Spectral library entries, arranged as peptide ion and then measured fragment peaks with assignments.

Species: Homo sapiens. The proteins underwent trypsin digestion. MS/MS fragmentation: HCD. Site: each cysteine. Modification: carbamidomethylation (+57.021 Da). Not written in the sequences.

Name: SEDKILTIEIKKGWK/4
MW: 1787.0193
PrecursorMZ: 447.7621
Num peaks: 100
126.055 22
129.102 100 y1-H2O
130.086 11 y1-NH3
136.076 8
142.123 5
143.118 3
144.066 4
147.113 13 y1
154.050 21
159.092 3 imm W
169.134 4
171.076 16
172.060 2
184.108 3
187.144 68
189.087 40 a2
197.128 9
197.165 5
199.071 3 b2-H2O
199.181 8
209.092 11
215.139 32
217.082 22 b2
226.119 31
227.175 5
242.186 8
243.134 12
244.129 24
257.197 7
270.184 2
273.150 8
295.164 3
307.182 3
310.212 7 internal-ILT-H2O
311.211 3
321.190 2
328.223 3 internal-ILT
329.219 9
329.692 5
332.109 6 b3
333.192 5 y2
337.150 4
339.203 8
344.180 10 internal-TIE
355.162 3
357.213 13 internal-DKI
361.026 3
371.242 6
372.202 5 y3-H2O
380.248 9 y6^2+
390.213 29 y3
426.758 12
435.763 16 y7-H2O^2+
439.254 3
440.252 6
442.194 4 b4-H2O
442.303 7
444.769 5 y7^2+
450.235 4
457.266 6 internal-LTIE
460.203 11 b4
468.245 10
470.299 3 internal-DKIL
481.314 5
492.306 7 y8-H2O^2+
499.326 3 internal-EIKK
500.298 22 y4-H2O
501.308 19 y8^2+
518.309 27 y4
528.292 2
542.829 9 y9-H2O^2+
545.289 3 a5
551.835 16 y9^2+
555.276 14 b5-H2O
556.266 4 b5-NH3
556.343 3
556.825 3
557.340 3
571.347 3
573.288 32 b5
581.330 3
599.372 8 y10-H2O^2+
608.377 9 y10^2+
613.381 5
628.393 9
631.393 4
646.404 20 y5
655.914 4 y11-H2O^2+
664.367 4
664.918 4 y11^2+
665.431 5
686.370 3 b6
724.413 5
741.479 5
742.418 7
759.488 18 y6
870.519 11 y7-H2O
888.530 24 y7
1001.615 5 y8
1102.663 3 y9
Probability: 0.99

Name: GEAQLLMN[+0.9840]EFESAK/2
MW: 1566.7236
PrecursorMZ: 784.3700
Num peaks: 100
101.071 32 imm Q
102.055 28 imm E
104.053 9 imm M
110.072 37
112.076 8
120.081 94 imm F
129.066 19
129.102 59 y1-H2O
130.065 10
130.087 22 y1-NH3
136.076 100
137.117 13
141.066 13
141.102 9
143.118 15
147.113 36 y1
157.134 12
159.078 15 a2
159.090 16
171.113 9
173.129 21
175.119 41
183.076 9
183.113 11
185.092 9
185.128 17
185.165 13
187.071 55 b2
187.108 8
187.145 8
197.129 14
199.072 12
199.181 18
200.103 42
200.140 11 y2-H2O
201.087 13
201.124 25 y2-NH3
202.083 8
207.113 8
212.103 8
213.087 12
215.139 18
217.082 16
218.150 12 y2
223.108 8
225.124 9
226.119 11
227.103 11
227.176 17
228.135 11
230.115 8 a3
235.109 10
237.124 10
240.098 9 b3-H2O
241.083 10
242.150 16
243.133 16
244.130 11
245.075 16
249.123 18
249.160 9
251.102 8
258.108 34 b3
265.118 8
272.174 8
275.135 12
277.118 17
288.203 11
300.156 11
305.183 20 y3
311.135 14
313.188 10 internal-AQL
353.183 16
366.131 8
371.192 23
386.166 15 b4
454.230 12
470.260 11
471.254 9 a5
482.224 9 b5-NH3
499.252 15 b5
572.760 19
573.262 23
581.293 15 y5
629.310 10
710.336 21 y6
725.360 8 b7-H2O
758.363 14
776.357 8
816.405 11
825.361 56 y7
827.385 9
857.430 14
956.398 60 y8
987.437 33 b9
1047.459 10
1055.976 9
1069.484 46 y9
1182.585 18 y10
1183.566 12
Probability: 0.99

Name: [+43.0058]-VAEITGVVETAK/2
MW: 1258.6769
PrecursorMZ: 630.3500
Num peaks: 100
102.056 18 imm E
110.072 19
112.087 6
115.051 3
115.087 85 a1
117.103 16
120.081 34
129.066 3
129.102 48 y1-H2O
130.065 18
130.086 19 y1-NH3
136.076 20
141.065 4 internal-TG-H2O
143.082 100 b1
143.118 19
145.061 3
147.113 42 y1
155.081 3 internal-TA-H2O
155.118 3
157.097 5 internal-GV
157.134 5
159.077 4 internal-TG
159.093 5
169.097 4
171.113 28
172.108 5
173.056 5
173.092 5 internal-TA
173.129 36
175.119 44
183.113 5
185.129 6
191.082 5
194.080 4
197.093 3
197.129 5 internal-IT-H2O
199.181 4
200.103 19
201.087 64 internal-AE
201.124 5 y2-NH3
207.113 19
211.108 13 internal-VE-H2O
214.119 91 b2
215.139 19 internal-IT
218.151 13 y2
228.135 7
229.119 6 internal-VE
230.150 15
233.165 7
234.499 4
234.521 9
235.108 20
245.038 3
256.166 5 internal-GVV
258.145 15 internal-TGV
260.196 3
262.155 4
272.159 4 internal-ITG
276.136 4
284.125 5
294.147 18
299.173 6
300.156 22
313.155 4
315.167 5 a3
319.198 28 y3
326.170 4
338.149 12
343.162 70 b3
348.189 4
377.219 7
383.191 4
387.187 4
430.229 6 y4-H2O
441.218 16
448.240 23 y4
456.248 3 b4
468.246 4
486.764 4
500.271 5
524.287 28
529.550 4
547.310 29 y5
550.268 4
557.293 5 b5
567.290 17
587.366 6
588.285 14
608.300 21
609.292 5
621.296 31
646.372 4 y6
652.342 12
703.403 42 y7
773.317 5
804.449 54 y8
917.524 7 y9
918.522 11
1014.465 4
1117.600 4 y11
Probability: 0.90